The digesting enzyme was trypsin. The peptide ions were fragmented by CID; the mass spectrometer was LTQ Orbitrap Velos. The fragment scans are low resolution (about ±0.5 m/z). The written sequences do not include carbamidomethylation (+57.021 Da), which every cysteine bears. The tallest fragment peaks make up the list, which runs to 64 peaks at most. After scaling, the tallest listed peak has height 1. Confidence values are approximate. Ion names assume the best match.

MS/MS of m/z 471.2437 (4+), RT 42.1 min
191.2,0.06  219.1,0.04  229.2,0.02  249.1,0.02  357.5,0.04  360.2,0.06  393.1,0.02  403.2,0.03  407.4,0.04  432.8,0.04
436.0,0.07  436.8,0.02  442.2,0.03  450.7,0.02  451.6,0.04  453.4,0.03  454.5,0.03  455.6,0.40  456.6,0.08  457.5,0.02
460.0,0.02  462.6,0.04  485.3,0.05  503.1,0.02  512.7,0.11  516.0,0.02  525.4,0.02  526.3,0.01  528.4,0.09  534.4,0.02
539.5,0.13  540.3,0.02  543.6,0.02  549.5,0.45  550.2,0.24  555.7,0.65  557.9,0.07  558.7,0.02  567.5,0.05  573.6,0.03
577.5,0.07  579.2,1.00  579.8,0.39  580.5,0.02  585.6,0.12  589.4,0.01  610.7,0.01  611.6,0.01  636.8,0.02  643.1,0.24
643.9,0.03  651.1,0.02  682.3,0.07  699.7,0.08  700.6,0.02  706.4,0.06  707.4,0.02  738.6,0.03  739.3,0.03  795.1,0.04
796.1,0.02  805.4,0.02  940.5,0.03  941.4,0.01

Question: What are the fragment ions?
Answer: 407.4: y3, 577.5: y5, 706.4: y6, 805.4: y7, 528.4: y9(2+), 585.6: y10(2+), 643.1: y11(2+), 699.7: y12(2+), 512.7: y13(3+), 555.7: y14(3+), 579.2: y15(3+), 219.1: b2, 485.3: b4, 940.5: b8, 539.5: b9(2+), 738.6: b13(2+), 795.1: b14(2+), 549.5: y14-H2O(3+), 191.2: a2, 707.4: y6 M+1, 941.4: b8 M+1

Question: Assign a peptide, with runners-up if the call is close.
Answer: FAEHIDNLHVEGILM[+15.9949]K [99%]

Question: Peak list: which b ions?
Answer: b2, b4, b8, b9, b13 and b14.

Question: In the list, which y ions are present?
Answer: y3, y5, y6, y7, y9, y10, y11, y12, y13, y14 and y15.

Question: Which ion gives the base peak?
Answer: m/z 579.2 is y15(3+): the last 15 residues (AEHIDNLHVEGILMK), charge 3+.

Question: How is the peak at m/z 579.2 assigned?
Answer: The ion observed at m/z 579.2 is y15(3+). It represents the last 15 residues (AEHIDNLHVEGILMK), charge 3+.